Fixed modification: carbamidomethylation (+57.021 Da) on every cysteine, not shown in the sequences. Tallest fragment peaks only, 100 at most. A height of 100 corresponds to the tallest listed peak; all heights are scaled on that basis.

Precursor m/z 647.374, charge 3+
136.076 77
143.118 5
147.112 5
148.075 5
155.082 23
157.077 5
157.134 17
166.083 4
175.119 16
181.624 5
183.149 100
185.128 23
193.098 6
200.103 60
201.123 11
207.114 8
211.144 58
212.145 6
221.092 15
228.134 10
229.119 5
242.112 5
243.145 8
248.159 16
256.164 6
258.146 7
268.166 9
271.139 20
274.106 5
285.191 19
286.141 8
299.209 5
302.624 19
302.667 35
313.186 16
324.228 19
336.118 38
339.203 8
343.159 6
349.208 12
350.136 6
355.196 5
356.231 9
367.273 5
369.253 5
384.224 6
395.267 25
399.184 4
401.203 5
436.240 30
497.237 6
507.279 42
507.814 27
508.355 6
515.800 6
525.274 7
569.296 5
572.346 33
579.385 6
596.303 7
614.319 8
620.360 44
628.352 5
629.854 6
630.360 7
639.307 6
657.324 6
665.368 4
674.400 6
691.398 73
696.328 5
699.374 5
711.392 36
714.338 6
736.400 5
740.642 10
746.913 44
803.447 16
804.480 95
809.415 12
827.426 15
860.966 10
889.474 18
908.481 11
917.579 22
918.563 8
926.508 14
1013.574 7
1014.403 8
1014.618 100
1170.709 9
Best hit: GAAIATDGLGVPIIALASTTK [0.99]
PTMs: none | Elemental formula: C86H150N22O28 | Theoretical neutral mass: 1939.0990 Da | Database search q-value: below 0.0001 | Precursor neutral mass: 1939.100 Da | Residues whose order the peaks leave open: G1-A3, T6-G8, P12-I13
Peaks accounted for: 1014.62: y10, 804.48: y8, 691.40: y7, 200.10: b3, 620.36: y6, 507.28: y5, 436.24: y4, 507.81: y10++, 395.27: internal PIIA, 324.23: internal PII, 285.19: a4, 248.16: y2, 313.19: b4, 827.43: b10, 349.21: y3, 809.42: b10-H2O, 908.48: b11-H2O, 228.13: internal GLG, 1170.71: y12, 356.23: a5, 286.14: internal DGL, 384.22: b5, 343.16: internal DGLG, 639.31: b8-H2O, 579.39: internal PIIALA, 256.16: internal AAI, 657.32: b8, 147.11: y1, 401.20: internal IATD

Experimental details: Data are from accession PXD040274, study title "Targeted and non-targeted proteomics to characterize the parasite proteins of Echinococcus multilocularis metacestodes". Organism(s): Echinococcus multilocularis. Sample conditions: material: metacestode vesicle tissue; method: nanoLC C18, Q Exactive, data-dependent label-free. Digestion: trypsin. The method of fragmentation was HCD.